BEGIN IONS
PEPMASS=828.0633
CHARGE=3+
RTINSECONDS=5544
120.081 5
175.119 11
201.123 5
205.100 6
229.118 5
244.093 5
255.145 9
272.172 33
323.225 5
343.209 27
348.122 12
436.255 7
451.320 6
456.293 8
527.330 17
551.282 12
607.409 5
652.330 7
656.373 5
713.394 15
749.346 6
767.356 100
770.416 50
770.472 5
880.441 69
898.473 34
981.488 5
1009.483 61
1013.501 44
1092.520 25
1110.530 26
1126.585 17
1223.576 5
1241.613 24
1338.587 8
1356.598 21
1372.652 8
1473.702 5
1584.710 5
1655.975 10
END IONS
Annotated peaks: 175.119 y(1) +R, 272.172 y(2) +P, 343.209 y(3) +A, 456.293 y(4) +L, 527.330 y(5) +A, 656.373 y(6) +E, 713.394 y(7) +G, 770.416 y(8) +G, 898.473 y(9) +Q, 1013.501 y(10) +D, 1126.585 y(11) +L, 1241.613 y(12) +D, 1372.652 y(13) +M, 1473.702 y(14) +T, 436.255 b(1) +(+304.21)-M, 551.282 b(2) +D, 652.330 b(3) +T, 767.356 b(4) +D, 880.441 b(5) +L, 1009.483 b(6) +E, 1110.530 b(7) +T, 1356.598 b(9) +MD, 1584.710 b(11) +LD, 255.145 y(2)-NH3, 749.346 b(4)-H2O, 1092.520 b(7)-H2O, 1338.587 b(9)-H2O, 981.488 a(6), 201.123 internal DL-CO, 229.118 internal DL, 244.093 internal DQ, 348.122 internal TMD
Peptide call: (+304.21)-MDTDLETMDLDQGGEALAPR (confidence 99%)
PTMs: a TMTpro tag on the N-terminus; Calculated monoisotopic mass: 2481.1688 Da; Precursor error: -0.3 ppm; Share of listed intensity explained: 93%; Bonds covered: 19 of 19; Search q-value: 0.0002; Measured neutral mass: 2481.168 Da

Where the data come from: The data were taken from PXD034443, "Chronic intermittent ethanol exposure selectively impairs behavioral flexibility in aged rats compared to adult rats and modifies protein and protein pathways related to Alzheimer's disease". Origin (species): Rattus norvegicus. Sample details: material: hippocampus; time: young adult (8 weeks old at start); tmt mix: ethanol gavage and water gavage rats; fraction: 8. Digestion enzyme: trypsin. Recorded on Q Exactive HF.